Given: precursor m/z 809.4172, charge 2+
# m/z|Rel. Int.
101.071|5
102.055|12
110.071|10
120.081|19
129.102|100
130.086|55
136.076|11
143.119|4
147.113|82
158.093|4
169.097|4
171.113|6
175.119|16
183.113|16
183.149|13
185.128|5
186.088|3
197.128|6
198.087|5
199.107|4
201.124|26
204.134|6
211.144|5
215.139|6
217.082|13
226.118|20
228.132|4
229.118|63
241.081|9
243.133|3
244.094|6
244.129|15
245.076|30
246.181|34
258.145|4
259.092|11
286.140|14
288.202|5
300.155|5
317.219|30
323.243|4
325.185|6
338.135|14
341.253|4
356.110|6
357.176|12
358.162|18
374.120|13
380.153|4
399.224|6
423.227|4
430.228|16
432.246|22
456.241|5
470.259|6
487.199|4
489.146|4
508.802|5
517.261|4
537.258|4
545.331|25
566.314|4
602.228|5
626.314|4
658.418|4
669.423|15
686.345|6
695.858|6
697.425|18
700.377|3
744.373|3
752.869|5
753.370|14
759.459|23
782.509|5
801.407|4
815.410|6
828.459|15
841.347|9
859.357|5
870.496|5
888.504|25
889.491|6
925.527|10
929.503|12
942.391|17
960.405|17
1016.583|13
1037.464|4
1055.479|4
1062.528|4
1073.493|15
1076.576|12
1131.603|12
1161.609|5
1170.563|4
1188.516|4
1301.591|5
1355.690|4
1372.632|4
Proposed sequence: IDEEDKETILDAVK
Posterior probability: 99%
Chemical formula: C69H116N16O28 | Calculated mass: 1616.8145 Da | Intensity explained: 67% | Backbone bonds with an ion: 13 of 13 | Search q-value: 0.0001 | Organism: Neurospora crassa | Observed mass: 1616.820 Da | Residues the ladder does not order: none
Matched peaks:
102.055 E immonium
129.102 y1-H2O
130.086 y1-NH3
143.119 int. AV-CO
147.113 y1
171.113 int. AV
197.128 int. TI-H2O
201.124 a2
215.139 int. TI
217.082 int. DE-CO
229.118 b2
241.081 int. EE-H2O
244.129 int. DK
245.076 int. DE
246.181 y2
258.145 int. KE
259.092 int. EE
286.140 int. DAV
300.155 int. LDA
317.219 y3
356.110 int. DEE-H2O
358.162 b3
374.120 int. DEE
399.224 int. LDAV
432.246 y4
487.199 b4
489.146 int. DEED
508.802 y9++
537.258 b9++
545.331 y5
566.314 y10++
602.228 b5
658.418 y6
686.345 y12-H2O++
744.373 y13-NH3++
752.869 y13++
759.459 y7
841.347 b7-H2O
859.357 b7
870.496 y8-H2O
888.504 y8
942.391 b8-H2O
960.405 b8
1016.583 y9
1055.479 b9-H2O
1073.493 b9
1131.603 y10
1301.591 b11
1372.632 b12

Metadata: Sample source (organism): Neurospora crassa. Experimental condition: strain: FGSC 2489; genotype: wild type; medium: Vogel's salts, pre-grown on 2% sucrose; treatment: glucomannodextrins; dose: 2 mM; time: 2 minute. Cleavage enzyme: trypsin. Analysis was carried out on Q Exactive.